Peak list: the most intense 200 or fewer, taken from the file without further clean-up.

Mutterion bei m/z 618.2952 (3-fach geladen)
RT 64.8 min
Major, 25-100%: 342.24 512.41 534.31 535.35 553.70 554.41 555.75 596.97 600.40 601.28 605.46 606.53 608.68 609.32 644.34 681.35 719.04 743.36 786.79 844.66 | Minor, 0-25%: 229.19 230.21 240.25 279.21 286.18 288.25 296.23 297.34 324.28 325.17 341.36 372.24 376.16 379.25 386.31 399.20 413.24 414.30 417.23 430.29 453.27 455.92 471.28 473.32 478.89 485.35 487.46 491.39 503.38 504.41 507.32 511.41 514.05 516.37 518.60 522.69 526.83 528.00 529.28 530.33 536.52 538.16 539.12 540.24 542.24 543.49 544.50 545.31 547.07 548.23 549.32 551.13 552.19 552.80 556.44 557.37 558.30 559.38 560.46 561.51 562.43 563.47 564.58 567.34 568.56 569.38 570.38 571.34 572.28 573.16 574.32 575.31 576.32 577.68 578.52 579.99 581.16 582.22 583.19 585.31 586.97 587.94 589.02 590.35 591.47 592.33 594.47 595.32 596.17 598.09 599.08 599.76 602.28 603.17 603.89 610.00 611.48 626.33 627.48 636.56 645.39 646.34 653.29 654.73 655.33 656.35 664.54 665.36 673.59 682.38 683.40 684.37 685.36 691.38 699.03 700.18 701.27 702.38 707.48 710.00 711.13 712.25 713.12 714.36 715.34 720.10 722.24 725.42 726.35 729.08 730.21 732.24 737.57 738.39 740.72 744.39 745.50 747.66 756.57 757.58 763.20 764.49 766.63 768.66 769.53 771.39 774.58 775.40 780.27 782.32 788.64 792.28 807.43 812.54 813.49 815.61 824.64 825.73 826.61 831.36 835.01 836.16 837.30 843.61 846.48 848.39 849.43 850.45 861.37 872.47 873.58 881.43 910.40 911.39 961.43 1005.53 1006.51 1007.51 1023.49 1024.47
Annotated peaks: y3 at 379.25 | b4 at 417.23 | y9^2+ at 491.39 | y4 at 507.32 | b5 at 545.31 | y10^2+ at 555.75 | b11^2+ at 586.97 | y11^2+ at 605.46 | b6 at 644.34 | b6 M+1 at 645.39 | y6 at 681.35 | y6 M+1 at 682.38 | y13^2+ at 719.04 | b7 at 743.36 | b7 M+1 at 744.39 | b16^2+ at 844.66 | b8 at 872.47
Peptide matches:
1. DSTIQVVENGESSQGRF | confident, 99%
Molecular formula: C76H121N23O31
Intensity explained: 18%
Species: Homo sapiens
Measured neutral mass: 1851.864 Da
Termini: one end was not made by the enzyme
Order not shown by the fragments: D1-I4, N9-E11, G15-R16

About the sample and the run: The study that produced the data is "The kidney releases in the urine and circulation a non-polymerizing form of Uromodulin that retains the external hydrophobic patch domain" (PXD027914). Sample species: Homo sapiens. Sample details: method: Orbitrap Fusion Lumos, chymotrypsin digest, CID. The proteins underwent chymotrypsin digestion. The method of fragmentation was CID. Low-resolution MS/MS; allow 0.5 m/z on fragment masses.